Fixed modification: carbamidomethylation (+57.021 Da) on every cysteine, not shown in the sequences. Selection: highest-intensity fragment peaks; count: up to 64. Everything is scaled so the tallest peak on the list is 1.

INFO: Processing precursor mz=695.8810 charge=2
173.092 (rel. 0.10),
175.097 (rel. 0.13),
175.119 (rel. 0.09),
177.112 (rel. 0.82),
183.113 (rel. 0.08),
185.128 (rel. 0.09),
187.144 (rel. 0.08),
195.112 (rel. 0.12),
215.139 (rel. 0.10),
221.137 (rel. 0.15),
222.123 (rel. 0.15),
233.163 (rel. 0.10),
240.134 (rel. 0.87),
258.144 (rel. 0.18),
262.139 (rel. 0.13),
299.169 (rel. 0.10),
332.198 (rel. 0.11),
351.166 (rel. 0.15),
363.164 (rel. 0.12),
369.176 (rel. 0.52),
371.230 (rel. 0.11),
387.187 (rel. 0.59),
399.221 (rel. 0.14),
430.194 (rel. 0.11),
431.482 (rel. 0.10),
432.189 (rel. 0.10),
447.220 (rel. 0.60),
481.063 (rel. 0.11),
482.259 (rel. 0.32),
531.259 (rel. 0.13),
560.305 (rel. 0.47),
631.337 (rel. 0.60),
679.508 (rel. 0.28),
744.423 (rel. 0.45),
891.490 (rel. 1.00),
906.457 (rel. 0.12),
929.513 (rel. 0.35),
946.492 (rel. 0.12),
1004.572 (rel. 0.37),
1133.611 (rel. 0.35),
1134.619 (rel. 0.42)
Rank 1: EKEIFLALNADK - 0.99
Modifications: none | Molecular formula: C63H103N15O20 | Calculated mass: 1389.7504 Da | Error: -2.1 ppm | Explained intensity: 67% | Bond coverage: 8 of 11 | Protein match: Elongation factor Ts (tsf, O82851) | Position in protein: 196-207 | Order taken from the database: E1-K2, N9-A10, D11-K12
What each peak is: 185.128 internal LA; 240.134 b2-H2O; 258.144 b2; 262.139 y2; 299.169 internal ALN; 332.198 internal FLA; 369.176 b3-H2O; 371.230 internal KEI; 387.187 b3; 430.194 y4-NH3; 447.220 y4; 482.259 b4-H2O; 560.305 y5; 631.337 y6; 744.423 y7; 891.490 y8; 1004.572 y9; 1133.611 y10; 1134.619 y10 13C

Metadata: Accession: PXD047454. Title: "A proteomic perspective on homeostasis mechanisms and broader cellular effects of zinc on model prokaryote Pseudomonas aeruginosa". The origin of the sample is Pseudomonas aeruginosa PAO1. Experimental condition: material: cells; medium: M9 minimal medium; time: 16 h (mid-log phase). For digestion, trypsin was used. Note that the instrument was Q Exactive.